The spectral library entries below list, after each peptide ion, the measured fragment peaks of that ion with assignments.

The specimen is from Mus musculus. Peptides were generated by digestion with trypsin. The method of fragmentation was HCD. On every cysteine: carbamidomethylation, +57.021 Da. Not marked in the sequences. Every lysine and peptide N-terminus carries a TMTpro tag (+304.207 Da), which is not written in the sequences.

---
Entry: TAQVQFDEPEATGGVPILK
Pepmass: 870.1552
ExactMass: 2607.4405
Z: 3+
peak_mz: [120.081, 135.959, 183.149, 199.108, 211.144, 216.098, 227.103, 230.170, 263.103, 298.140, 305.214, 352.717, 381.177, 387.775, 392.145, 399.187, 406.262, 451.321, 477.300, 495.220, 513.230, 564.405, 584.304, 605.359, 612.298, 677.488, 704.427, 773.539, 774.541, 832.486, 930.632, 979.554, 987.652, 1088.698, 1094.581, 1195.630, 1223.625, 1449.722, 1735.848, 1834.913]
height: [4, 3, 17, 6, 7, 3, 17, 3, 3, 15, 3, 3, 6, 9, 3, 6, 5, 22, 5, 4, 5, 31, 5, 21, 3, 6, 21, 4, 100, 26, 3, 14, 6, 3, 18, 4, 59, 5, 3, 3]
ion: ["immonium F", null, "PI-CO internal", "EP-CO internal", "PI internal", "TGG internal", "EP internal", null, "FD internal", "PEA internal", "cleaved tag", null, null, "y4++", "FDE internal", "PEAT internal", "b1", "y1", "b2", null, "PEATGG internal", "y2", null, "b3", null, "y3", "b4", null, "y4", "b5", "y6", "b6", "y7", "y8", "b7", "a8", "b8", "b10", "b14", "b15"]
Probability correct: 99%

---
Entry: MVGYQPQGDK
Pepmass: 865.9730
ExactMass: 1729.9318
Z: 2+
peak_mz: [230.170, 232.177, 233.180, 305.214, 343.209, 388.289, 398.166, 408.260, 415.194, 436.255, 451.320, 507.329, 535.324, 566.348, 578.326, 592.345, 623.368, 727.413, 751.430, 755.409, 772.434, 848.480, 855.473, 857.460, 883.467, 958.526, 959.514, 976.542, 1108.578, 1139.597, 1196.623, 1280.628, 1295.694, 1426.736, 1501.780, 1553.781, 1569.810, 1570.808, 1573.816, 1575.824]
height: [13, 5, 7, 15, 4, 5, 5, 10, 4, 45, 33, 5, 25, 6, 4, 15, 19, 13, 6, 30, 8, 100, 11, 7, 68, 5, 12, 6, 8, 6, 20, 16, 17, 6, 6, 5, 24, 42, 18, 25]
ion: [null, null, null, "cleaved tag", null, null, "PQGD internal", "a1", null, "b1", "y1", "a2", "b2", "y2", null, "b3", "y3", "a4", "y4", "b4", null, "y5", "a5", "precursor-NH3++", "b5", "y6-H2O", "y6-NH3", "y6", "b7", "y7", "y8", "b9", "y9", null, null, null, null, null, null, null]
Probability correct: 99%